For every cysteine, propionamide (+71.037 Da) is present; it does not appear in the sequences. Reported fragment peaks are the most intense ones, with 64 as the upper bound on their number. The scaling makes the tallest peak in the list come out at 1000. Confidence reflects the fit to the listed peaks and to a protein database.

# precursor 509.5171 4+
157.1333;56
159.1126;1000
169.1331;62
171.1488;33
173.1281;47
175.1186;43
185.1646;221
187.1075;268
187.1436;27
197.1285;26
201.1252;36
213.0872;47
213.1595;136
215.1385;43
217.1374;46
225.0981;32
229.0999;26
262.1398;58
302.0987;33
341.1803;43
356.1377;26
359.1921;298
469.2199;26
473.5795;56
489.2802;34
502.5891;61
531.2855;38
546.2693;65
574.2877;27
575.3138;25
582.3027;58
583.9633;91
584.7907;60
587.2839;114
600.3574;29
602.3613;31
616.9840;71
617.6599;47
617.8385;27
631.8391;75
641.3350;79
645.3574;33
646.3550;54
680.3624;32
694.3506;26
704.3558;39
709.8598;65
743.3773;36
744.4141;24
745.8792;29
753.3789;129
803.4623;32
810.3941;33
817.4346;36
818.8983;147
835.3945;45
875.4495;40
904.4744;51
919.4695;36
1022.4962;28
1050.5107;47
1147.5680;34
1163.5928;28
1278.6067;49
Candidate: SVVLMSHLGRPDVGPMPDK
Reliability: 75%
Other candidates: SVVLMSHLGRPDGVPMPDK, 15%
Annotated peaks, assuming the first:
159.1126: a2
185.1646: VL-CO internal
187.1075: b2
213.0872: PD internal
213.1595: VL internal
225.0981: SH internal
229.0999: PM internal
262.1398: y2
341.1803: y3-H2O
356.1377: MSH internal
359.1921: y3
469.2199: y9-H2O 2+
473.5795: y13 3+
502.5891: y14 3+
546.2693: y15 3+
583.9633: y16 3+
584.7907: y11 2+
587.2839: y5
616.9840: y17 3+
641.3350: y12 2+
709.8598: y13 2+
743.3773: y7
753.3789: y14 2+
810.3941: y15-NH3 2+
818.8983: y15 2+
875.4495: y16 2+

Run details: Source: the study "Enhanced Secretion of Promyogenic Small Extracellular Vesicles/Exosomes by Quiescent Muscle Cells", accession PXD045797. Taxonomy: Mus musculus. Recorded for this sample: strain: C2C12A2 myoblast subclone; material: small extracellular vesicles (exosomes) from culture supernatant; extract: ultracentrifugation exosome pellet, SDS-PAGE in-gel trypsin digest. Protease for the digest: trypsin. Setup: Orbitrap Exploris 240, HCD.